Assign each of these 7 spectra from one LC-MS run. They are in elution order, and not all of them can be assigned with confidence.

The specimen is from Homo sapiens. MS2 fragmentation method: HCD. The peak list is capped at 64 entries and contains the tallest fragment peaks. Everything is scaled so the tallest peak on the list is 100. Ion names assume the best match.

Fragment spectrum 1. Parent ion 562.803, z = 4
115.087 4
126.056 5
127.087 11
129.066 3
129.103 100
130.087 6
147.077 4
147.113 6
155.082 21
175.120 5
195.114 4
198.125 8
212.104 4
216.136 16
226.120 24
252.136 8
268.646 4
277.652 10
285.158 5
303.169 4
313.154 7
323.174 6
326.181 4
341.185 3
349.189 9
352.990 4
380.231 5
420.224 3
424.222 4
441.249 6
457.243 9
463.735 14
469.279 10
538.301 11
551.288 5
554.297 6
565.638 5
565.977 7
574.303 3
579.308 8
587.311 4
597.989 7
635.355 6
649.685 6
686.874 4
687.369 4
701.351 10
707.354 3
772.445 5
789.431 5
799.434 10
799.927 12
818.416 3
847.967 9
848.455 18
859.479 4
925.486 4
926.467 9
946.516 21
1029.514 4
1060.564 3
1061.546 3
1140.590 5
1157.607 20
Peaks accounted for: 129.10 -> y1-H2O, 130.09 -> y1-NH3, 147.08 -> a2, 147.11 -> y1, 252.14 -> internal PGP, 268.65 -> b6-H2O 2+, 277.65 -> b6 2+, 285.16 -> b3-H2O, 303.17 -> b3, 313.15 -> internal PQS, 323.17 -> internal PPQ, 326.18 -> b7 2+, 349.19 -> internal PGPP, 380.23 -> internal KPGP, 420.22 -> internal PPPQ, 441.25 -> internal PQSK, 457.24 -> b5, 469.28 -> y4, 538.30 -> internal PPQSK, 554.30 -> b6, 565.64 -> y15 3+, 565.98 -> y15 3+ 13C, 574.30 -> internal PGPPPQ, 579.31 -> y10 2+, 597.99 -> y16 3+, 635.36 -> internal PPPQSK, 686.87 -> y12 2+, 687.37 -> y12 2+ 13C, 701.35 -> b20 3+, 772.45 -> y6, 799.43 -> y14 2+, 847.97 -> y15 2+, 859.48 -> y7, 946.52 -> y8, 1060.56 -> y9, 1140.59 -> y10-NH3, 1157.61 -> y10
Best match: SSKPGPPPQSKPNSSFRPPQK
Certainty: 98%
Not ruled out: none close

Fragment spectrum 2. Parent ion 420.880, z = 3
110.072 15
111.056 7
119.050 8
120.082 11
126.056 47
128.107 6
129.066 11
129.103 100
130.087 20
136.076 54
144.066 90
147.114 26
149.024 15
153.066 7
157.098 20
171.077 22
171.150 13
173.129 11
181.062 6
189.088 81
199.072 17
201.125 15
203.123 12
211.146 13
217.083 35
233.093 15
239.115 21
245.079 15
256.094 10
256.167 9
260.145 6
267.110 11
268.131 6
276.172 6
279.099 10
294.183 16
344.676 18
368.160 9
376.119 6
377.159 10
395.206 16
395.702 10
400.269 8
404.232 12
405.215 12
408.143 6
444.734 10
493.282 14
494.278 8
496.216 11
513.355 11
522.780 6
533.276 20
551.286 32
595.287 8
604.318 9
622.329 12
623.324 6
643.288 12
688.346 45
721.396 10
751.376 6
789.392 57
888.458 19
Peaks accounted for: 110.07 -> immonium H, 120.08 -> immonium F, 129.10 -> y1-H2O, 130.09 -> y1-NH3, 147.11 -> y1, 189.09 -> a2, 199.07 -> b2-H2O, 217.08 -> b2, 256.09 -> b3-H2O, 256.17 -> internal GVV, 276.17 -> y2-H2O, 294.18 -> y2, 344.68 -> y5 2+, 368.16 -> internal THE, 404.23 -> y3-H2O, 405.22 -> y3-NH3, 444.73 -> y7 2+, 496.22 -> internal THEQ, 522.78 -> y9 2+, 533.28 -> y4-H2O, 551.29 -> y4, 688.35 -> y5, 789.39 -> y6, 888.46 -> y7
Best match: DTGVVTHEQFK
Certainty: 99%
Not ruled out: none close

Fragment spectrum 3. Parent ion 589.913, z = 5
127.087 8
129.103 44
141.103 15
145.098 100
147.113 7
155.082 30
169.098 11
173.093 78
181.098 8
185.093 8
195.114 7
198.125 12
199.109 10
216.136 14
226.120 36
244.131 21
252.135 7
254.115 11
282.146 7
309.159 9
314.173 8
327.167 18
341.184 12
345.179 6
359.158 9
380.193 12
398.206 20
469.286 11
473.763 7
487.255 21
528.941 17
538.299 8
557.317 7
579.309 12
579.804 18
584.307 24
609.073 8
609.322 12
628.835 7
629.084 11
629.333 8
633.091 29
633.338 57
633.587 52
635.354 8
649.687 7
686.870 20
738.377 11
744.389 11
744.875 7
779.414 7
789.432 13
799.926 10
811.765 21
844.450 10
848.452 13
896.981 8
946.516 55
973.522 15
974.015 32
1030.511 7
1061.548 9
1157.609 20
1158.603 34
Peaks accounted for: 129.10 -> y1-H2O, 141.10 -> internal AP-CO, 145.10 -> a2, 147.11 -> y1, 155.08 -> b2-H2O, 169.10 -> internal AP, 173.09 -> b2, 185.09 -> internal PS, 195.11 -> internal PP, 216.14 -> a3, 226.12 -> b3-H2O, 244.13 -> b3, 252.14 -> internal PGP, 282.15 -> internal PPS, 327.17 -> b4-H2O, 341.18 -> internal KPN[+0.9840], 345.18 -> b4, 359.16 -> internal PSSS, 398.21 -> b5-H2O, 469.29 -> y4, 473.76 -> y8 2+, 487.26 -> internal PSSSK, 579.80 -> y10 2+, 584.31 -> internal PPSSSK, 635.35 -> internal PPPQSK, 649.69 -> y18 3+, 779.41 -> y22 3+, 799.93 -> y14 2+, 811.77 -> y23 3+, 848.45 -> y15 2+, 896.98 -> y16 2+, 946.52 -> y8, 974.02 -> y18 2+, 1061.55 -> y9, 1158.60 -> y10
Best match: TAATAPPSSSKPGPPPQSKPN[+0.9840]SSFRPPQK
Certainty: 90%
Not ruled out: TAATAPPSSSKPGPPPQ[+0.9840]SKPNSSFRPPQK (confidence 5%)

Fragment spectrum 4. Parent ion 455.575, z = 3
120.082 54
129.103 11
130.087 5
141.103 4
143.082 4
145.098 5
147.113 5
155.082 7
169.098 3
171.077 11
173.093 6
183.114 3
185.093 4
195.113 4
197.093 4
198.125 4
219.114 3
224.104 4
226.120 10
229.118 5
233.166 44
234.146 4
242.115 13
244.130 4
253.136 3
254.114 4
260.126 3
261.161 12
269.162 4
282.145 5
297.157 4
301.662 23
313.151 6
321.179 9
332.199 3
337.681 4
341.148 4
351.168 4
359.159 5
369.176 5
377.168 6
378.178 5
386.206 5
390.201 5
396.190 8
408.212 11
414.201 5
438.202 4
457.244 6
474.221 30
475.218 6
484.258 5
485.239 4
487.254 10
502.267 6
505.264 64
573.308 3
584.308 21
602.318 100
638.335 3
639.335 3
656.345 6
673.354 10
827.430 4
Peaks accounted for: 120.08 -> immonium F, 129.10 -> y1-H2O, 130.09 -> y1-NH3, 141.10 -> internal AP-CO, 143.08 -> internal AA, 145.10 -> internal TA-CO, 147.11 -> y1, 155.08 -> internal TA-H2O, 169.10 -> internal AP, 173.09 -> internal TA, 185.09 -> internal PS, 195.11 -> internal PP, 233.17 -> a2, 234.15 -> y2, 242.12 -> internal STA-H2O, 244.13 -> y5-H2O 2+, 253.14 -> y5 2+, 260.13 -> internal STA, 261.16 -> b2, 282.15 -> internal PPS, 301.66 -> y6 2+, 321.18 -> y3, 359.16 -> internal PSSS, 369.18 -> internal PPSS, 390.20 -> y4-H2O, 408.21 -> y4, 487.25 -> y5-H2O, 502.27 -> b5-H2O, 505.26 -> y5, 573.31 -> b6-H2O, 584.31 -> y6-H2O, 602.32 -> y6, 673.35 -> y7, 827.43 -> y9-H2O
Best match: FLSTAATAPPSSSK
Certainty: 99%
Not ruled out: none close

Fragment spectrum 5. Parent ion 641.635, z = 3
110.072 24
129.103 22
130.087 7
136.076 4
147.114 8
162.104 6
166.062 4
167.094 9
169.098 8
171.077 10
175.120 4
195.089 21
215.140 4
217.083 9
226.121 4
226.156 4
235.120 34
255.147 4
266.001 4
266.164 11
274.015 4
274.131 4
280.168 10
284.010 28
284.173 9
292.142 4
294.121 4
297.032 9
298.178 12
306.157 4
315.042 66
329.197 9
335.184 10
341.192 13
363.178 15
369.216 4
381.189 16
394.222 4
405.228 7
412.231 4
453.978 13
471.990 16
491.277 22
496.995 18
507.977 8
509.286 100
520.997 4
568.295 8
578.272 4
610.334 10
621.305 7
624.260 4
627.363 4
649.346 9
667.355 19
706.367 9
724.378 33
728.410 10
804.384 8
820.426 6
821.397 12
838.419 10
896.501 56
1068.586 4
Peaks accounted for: 110.07 -> immonium H, 129.10 -> y1-H2O, 130.09 -> y1-NH3, 136.08 -> immonium Y, 147.11 -> y1, 226.12 -> internal PAG, 255.15 -> y5 2+, 266.16 -> y2-H2O, 284.17 -> y2, 292.14 -> internal PHG, 341.19 -> y3, 363.18 -> internal PAGH, 394.22 -> y4-H2O, 405.23 -> internal PHGL, 412.23 -> y4, 509.29 -> y5, 568.30 -> internal PHGLY, 610.33 -> y6, 649.35 -> y7-H2O, 667.36 -> y7, 706.37 -> y8-H2O, 724.38 -> y8, 821.40 -> y9-NH3, 838.42 -> b7
Best match: [+42.0106]-DPHGLYLSC[+57.0215]NGGTPAGHK
Certainty: 99%
Not ruled out: none close

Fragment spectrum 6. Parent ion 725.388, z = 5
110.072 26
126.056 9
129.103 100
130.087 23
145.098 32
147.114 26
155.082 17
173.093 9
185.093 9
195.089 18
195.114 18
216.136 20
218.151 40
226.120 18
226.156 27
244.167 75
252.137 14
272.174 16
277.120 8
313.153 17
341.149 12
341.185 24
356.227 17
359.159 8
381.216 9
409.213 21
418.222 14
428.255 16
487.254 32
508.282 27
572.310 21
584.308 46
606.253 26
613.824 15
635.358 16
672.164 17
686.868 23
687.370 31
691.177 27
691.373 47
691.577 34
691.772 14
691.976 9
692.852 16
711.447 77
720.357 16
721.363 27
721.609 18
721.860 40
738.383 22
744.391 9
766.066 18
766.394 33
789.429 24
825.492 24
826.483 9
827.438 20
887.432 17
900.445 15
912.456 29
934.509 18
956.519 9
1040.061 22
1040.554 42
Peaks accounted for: 129.10 -> y1-H2O, 130.09 -> y1-NH3, 145.10 -> a2, 147.11 -> y1, 155.08 -> b2-H2O, 173.09 -> b2, 218.15 -> y2, 252.14 -> b3-H2O, 313.15 -> internal PQS, 356.23 -> y7 2+, 359.16 -> internal PSSS, 418.22 -> b9-H2O 2+, 487.25 -> internal PSSSK, 584.31 -> internal PPSSSK, 635.36 -> internal PPPQSK, 711.45 -> y7, 738.38 -> b8-H2O, 825.49 -> y8, 934.51 -> y17 2+, 956.52 -> y27 3+, 1040.06 -> y19 2+, 1040.55 -> y19 2+ 13C
Best match: TAPPSSSKPGPPPQSKPNSSFRPPQKDNPPSLVAK
Certainty: 60%
Not ruled out: none close

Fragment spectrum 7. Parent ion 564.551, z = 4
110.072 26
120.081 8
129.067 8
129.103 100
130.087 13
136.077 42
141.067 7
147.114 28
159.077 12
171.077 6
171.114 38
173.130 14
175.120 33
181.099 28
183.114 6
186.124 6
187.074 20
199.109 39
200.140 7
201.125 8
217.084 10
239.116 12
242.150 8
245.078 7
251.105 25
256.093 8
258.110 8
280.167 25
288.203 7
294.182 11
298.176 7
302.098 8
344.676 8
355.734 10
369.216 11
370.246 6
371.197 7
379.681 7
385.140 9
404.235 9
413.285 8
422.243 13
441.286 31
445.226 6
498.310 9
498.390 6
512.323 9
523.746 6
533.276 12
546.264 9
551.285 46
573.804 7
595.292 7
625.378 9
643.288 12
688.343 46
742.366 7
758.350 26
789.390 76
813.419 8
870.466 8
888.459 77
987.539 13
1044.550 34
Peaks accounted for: 110.07 -> immonium H, 120.08 -> immonium F, 129.07 -> internal GA, 129.10 -> y1-H2O, 130.09 -> y1-NH3, 141.07 -> internal TG-H2O, 147.11 -> y1, 159.08 -> internal TG, 171.11 -> a2, 173.13 -> internal TV-CO, 181.10 -> b2-H2O, 183.11 -> internal TV-H2O, 186.12 -> internal KG, 187.07 -> internal GE, 199.11 -> b2, 200.14 -> internal AK, 201.13 -> internal TV, 217.08 -> internal DT, 239.12 -> internal TH, 242.15 -> internal GAL, 245.08 -> internal ED, 258.11 -> internal EQ, 280.17 -> b3-H2O, 294.18 -> y2, 298.18 -> b3, 302.10 -> internal GED, 344.68 -> y5 2+, 369.22 -> b4, 370.25 -> internal KGAL, 371.20 -> internal LAGE, 404.24 -> y3-H2O, 422.24 -> y3, 533.28 -> y4-H2O, 551.29 -> y4, 625.38 -> b7, 688.34 -> y5, 789.39 -> y6, 870.47 -> y7-H2O, 888.46 -> y7, 987.54 -> y8, 1044.55 -> y9
Best match: PTVAKGALAGEDTGVVTHEQFK
Certainty: 99%
Not ruled out: none close